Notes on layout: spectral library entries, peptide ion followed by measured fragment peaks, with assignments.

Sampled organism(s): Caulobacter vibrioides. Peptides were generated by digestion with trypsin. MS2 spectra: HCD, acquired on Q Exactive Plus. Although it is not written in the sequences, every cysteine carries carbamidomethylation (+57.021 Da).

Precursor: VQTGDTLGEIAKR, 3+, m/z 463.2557
```text
mz:66.9726 int:11
mz:66.9769 int:9
mz:66.9820 int:1
mz:70.0660 int:9
mz:72.0816 int:91 "imm V"
mz:74.0608 int:12 "imm T"
mz:84.0450 int:11 "imm E-18"
mz:84.0814 int:6 "imm K-17"
mz:86.0971 int:100 "imm L/I"
mz:91.0579 int:6
mz:101.0711 int:12 "imm Q"
mz:102.0555 int:4 "imm E"
mz:110.0717 int:7
mz:112.0873 int:6 "imm R-17"
mz:117.1026 int:19
mz:129.1021 int:13
mz:130.0860 int:2
mz:131.0826 int:3 "int(TG-28)"
mz:134.0451 int:2
mz:136.0757 int:18
mz:138.0550 int:1
mz:141.0658 int:2 "int(TG-18)"
mz:143.1180 int:3 "int(LG-28)"
mz:148.0427 int:2
mz:157.1335 int:12 "int(IA-28)"
mz:158.0921 int:2 "y1-17"
mz:159.0764 int:6 "int(TG)"
mz:167.0552 int:4
mz:168.0562 int:1
mz:169.1335 int:2
mz:171.1126 int:2 "int(LG)"
mz:175.1190 int:24 "y1"
mz:176.0372 int:2
mz:185.0913 int:3
mz:185.1284 int:2 "int(IA)"
mz:187.0711 int:2 "int(GE)"
mz:187.1437 int:8
mz:197.1295 int:1
mz:199.0708 int:1 "int(DT-18)"
mz:199.1803 int:17
mz:200.1391 int:2 "a2"
mz:211.1076 int:6 "b2-17"
mz:213.0873 int:2
mz:217.0813 int:1 "int(DT)"
mz:227.1759 int:3
mz:228.1339 int:9 "b2"
mz:244.1710 int:2 "y4^2+"
mz:245.0764 int:1
mz:256.0936 int:2 "int(TGD-18)"
mz:274.1029 int:8 "int(TGD)"
mz:277.0847 int:6
mz:284.1599 int:1
mz:284.1967 int:2
mz:288.0526 int:2
mz:303.2124 int:2 "y2"
mz:305.0799 int:6
mz:312.1566 int:1 "b3-17"
mz:317.1906 int:1
mz:337.2015 int:6 "y6^2+"
mz:350.2173 int:2
mz:357.1389 int:2
mz:359.0282 int:9
mz:360.0287 int:28
mz:360.1995 int:2
mz:373.2190 int:1
mz:374.2515 int:6 "y3"
mz:375.1500 int:2 "int(TGDT)"
mz:388.2310 int:3
mz:398.2455 int:4
mz:406.7589 int:6
mz:430.0903 int:10
mz:441.2883 int:5
mz:442.1644 int:2
mz:443.2612 int:2
mz:444.2687 int:6 "y8^2+"
mz:468.1763 int:2
mz:486.1819 int:2
mz:487.3356 int:6 "y4"
mz:491.2603 int:2
mz:501.7818 int:2 "y9^2+"
mz:516.2883 int:2
mz:530.2969 int:4 "y10^2+"
mz:556.3442 int:2
mz:560.2584 int:2
mz:580.8173 int:2 "y11^2+"
mz:581.3165 int:2 "y11^2+ 13C"
mz:616.3771 int:5 "y5"
mz:620.3414 int:2
mz:635.8418 int:2 "y12-18^2+"
mz:636.3341 int:2 "y12-17^2+"
mz:673.3989 int:30 "y6"
mz:682.4007 int:14
mz:699.4250 int:2
mz:769.4872 int:2
mz:786.4819 int:5 "y7"
mz:795.4803 int:6
mz:887.5269 int:3 "y8"
```
Posterior probability: 0.99

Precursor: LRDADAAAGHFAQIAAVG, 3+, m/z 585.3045
```text
mz:129.1025 int:14
mz:136.0756 int:8
mz:142.1226 int:2
mz:143.0817 int:2 "int(AA)"
mz:143.1178 int:9 "int(AV-28)"
mz:147.0765 int:3
mz:147.1125 int:3
mz:157.1336 int:3
mz:159.0916 int:7
mz:171.1126 int:14 "int(AV)"
mz:175.1068 int:18 "y2"
mz:175.1205 int:2
mz:185.1649 int:3
mz:186.1236 int:3
mz:187.1448 int:2
mz:187.6164 int:2
mz:197.1278 int:2
mz:199.1801 int:4
mz:200.1019 int:2 "int(AQ)"
mz:201.1233 int:2
mz:203.0663 int:4
mz:203.1391 int:7
mz:205.0974 int:4
mz:213.1596 int:4
mz:214.1185 int:13 "int(AAA)"
mz:227.1750 int:15
mz:228.6589 int:2
mz:242.1486 int:6 "int(QI)"
mz:246.1453 int:3 "y3"
mz:249.1590 int:12
mz:252.1341 int:2
mz:277.1548 int:8
mz:285.1557 int:30
mz:292.1291 int:7
mz:310.1393 int:8
mz:313.1880 int:2 "int(AQI)"
mz:340.2596 int:11
mz:384.2244 int:8 "int(AQIA)"
mz:438.2371 int:2
mz:442.2167 int:2
mz:455.2608 int:3
mz:475.7411 int:8
mz:488.2102 int:2
mz:489.7406 int:25 "b10^2+"
mz:523.0643 int:17
mz:541.2432 int:2
mz:549.2803 int:4
mz:563.2743 int:23 "b11^2+"
mz:571.2857 int:4 "b5"
mz:598.7944 int:37 "b12^2+"
mz:607.3079 int:21
mz:620.8361 int:3
mz:621.3315 int:4
mz:648.8275 int:12
mz:654.3176 int:3
mz:662.8230 int:100 "b13^2+"
mz:705.3670 int:13
mz:705.8632 int:15
mz:710.3644 int:2 "b14-18^2+"
mz:711.3681 int:3
mz:719.3640 int:35 "b14^2+"
mz:754.8838 int:26 "b15^2+"
mz:790.4049 int:8 "b16^2+"
mz:790.8958 int:3
mz:791.3954 int:3
mz:841.4147 int:7 "b9"
mz:942.5173 int:3
mz:978.4747 int:4 "b10"
```
Posterior probability: 0.99

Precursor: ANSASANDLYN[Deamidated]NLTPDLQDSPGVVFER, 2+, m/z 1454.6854
```text
mz:255.1086 int:4 "b3-18"
mz:273.1195 int:3 "b3"
mz:299.1357 int:3
mz:304.1613 int:5 "y2"
mz:308.1354 int:1
mz:326.1458 int:6 "b4-18"
mz:327.1280 int:1 "b4-17"
mz:343.1618 int:3 "int(NDL)"
mz:344.1562 int:3 "b4"
mz:388.1476 int:4 "int(SAND)"
mz:395.1679 int:1
mz:396.1517 int:3
mz:413.1776 int:5 "b5-18"
mz:414.1594 int:1 "b5-17"
mz:431.1904 int:3 "b5"
mz:449.1775 int:1
mz:451.2299 int:20 "y3"
mz:459.1840 int:1
mz:466.2042 int:3
mz:467.1907 int:3
mz:483.2217 int:1
mz:484.2125 int:4 "b6-18"
mz:485.2020 int:1 "b6-17"
mz:501.2299 int:3
mz:502.2242 int:1 "b6"
mz:506.2234 int:1 "int(NDLY)"
mz:546.2137 int:1
mz:550.2986 int:16 "y4"
mz:599.2478 int:1 "b7-17"
mz:641.2908 int:1
mz:646.2783 int:2
mz:649.3674 int:2 "y5"
mz:664.2912 int:1
mz:696.2585 int:4
mz:697.2471 int:3
mz:706.3856 int:4 "y6"
mz:713.2875 int:3 "b8-18"
mz:714.2708 int:4 "b8-17"
mz:718.3003 int:1
mz:731.2941 int:6 "b8"
mz:732.2865 int:2
mz:735.3226 int:1
mz:803.4414 int:29 "y7"
mz:809.3466 int:5
mz:810.3290 int:3
mz:826.3677 int:4 "b9-18"
mz:827.3556 int:7 "b9-17"
mz:844.3698 int:4
mz:890.4724 int:48 "y8"
mz:919.3860 int:2
mz:962.4258 int:3
mz:972.4052 int:3
mz:989.4334 int:4 "b10-18"
mz:990.4192 int:5 "b10-17"
mz:1005.4974 int:14 "y9"
mz:1007.4407 int:5 "b10"
mz:1116.5425 int:3
mz:1133.5590 int:11 "y10"
mz:1201.4818 int:1
mz:1218.5184 int:1
mz:1219.5100 int:1
mz:1236.5135 int:1 "b12"
mz:1246.6421 int:22 "y11"
mz:1314.5656 int:1
mz:1331.5873 int:1 "b13-18"
mz:1332.5721 int:2 "b13-17"
mz:1349.5978 int:3 "b13"
mz:1361.6533 int:3
mz:1387.6099 int:1
mz:1398.6013 int:1
mz:1415.6152 int:3
mz:1432.6454 int:3 "b14-18"
mz:1433.6268 int:3 "b14-17"
mz:1440.7052 int:4 "y13-18"
mz:1441.7069 int:6 "y13-17"
mz:1450.6383 int:3 "b14"
mz:1458.7234 int:100 "y13"
mz:1515.7485 int:4
mz:1542.7468 int:3 "y14-17"
mz:1559.7679 int:32 "y14"
mz:1576.7958 int:4
mz:1672.8557 int:13 "y15"
mz:1769.8571 int:3 "y16-17"
mz:1786.8969 int:14 "y16"
mz:1788.9127 int:4
mz:1883.8994 int:3 "y17-18"
mz:1884.9169 int:5 "y17-18 13C"
mz:1885.8595 int:3 "b18-18"
mz:1886.9110 int:1
mz:1901.0034 int:2
mz:1901.9290 int:35 "y17"
mz:2046.9927 int:1 "y18-18"
mz:2047.9568 int:3 "y18-17"
mz:2064.0305 int:2
mz:2064.9897 int:21 "y18"
mz:2178.0720 int:7 "y19"
mz:2293.1011 int:4 "y20"
mz:2390.0911 int:1
mz:2407.1143 int:3
mz:2970.3223 int:1
```
Posterior probability: 0.95

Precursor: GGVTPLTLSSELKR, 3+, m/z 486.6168
```text
mz:101.0716 int:6
mz:115.0872 int:6
mz:120.0810 int:96
mz:129.1026 int:29
mz:130.0864 int:15
mz:136.0755 int:33
mz:147.1133 int:16
mz:157.1335 int:19
mz:169.0966 int:7
mz:171.1129 int:8 "int(TP-28)"
mz:173.1282 int:6 "int(VT-28)"
mz:175.1189 int:90 "y1"
mz:183.1491 int:98 "int(PL-28)"
mz:185.1282 int:7
mz:186.1243 int:9 "a3"
mz:187.1442 int:24 "int(LT-28)"
mz:197.1280 int:5 "int(LT-18)"
mz:199.1078 int:25 "int(TP)"
mz:201.1234 int:38 "int(VT)"
mz:211.1438 int:46 "int(PL)"
mz:214.1193 int:38 "b3"
mz:215.1390 int:17 "int(LT)"
mz:227.1038 int:6
mz:228.1358 int:8
mz:251.1034 int:23
mz:255.1459 int:7
mz:258.1450 int:8 "int(GVT)"
mz:269.1596 int:6
mz:272.1725 int:5
mz:274.1860 int:6
mz:294.1821 int:20 "int(TPL-18)"
mz:297.1537 int:9 "b4-18"
mz:312.1912 int:26 "int(TPL)"
mz:315.1658 int:25 "b4"
mz:360.2074 int:9 "y6^2+"
mz:375.8890 int:8
mz:381.8940 int:34
mz:416.2977 int:11 "y3"
mz:457.2754 int:27
mz:467.2711 int:34 "y8^2+"
mz:468.2946 int:6
mz:477.2387 int:10
mz:478.3063 int:8
mz:523.8144 int:29 "y9^2+"
mz:563.3351 int:21 "y10-18^2+"
mz:572.3402 int:54 "y10^2+"
mz:591.3124 int:24
mz:622.8665 int:18 "y11^2+"
mz:632.3736 int:24 "y5"
mz:662.3438 int:24
mz:676.3432 int:6
mz:683.3703 int:37
mz:719.4041 int:72 "y6"
mz:832.4799 int:39
mz:833.4946 int:8
mz:933.5339 int:100 "y8"
mz:1046.6199 int:34 "y9"
```
Posterior probability: 0.99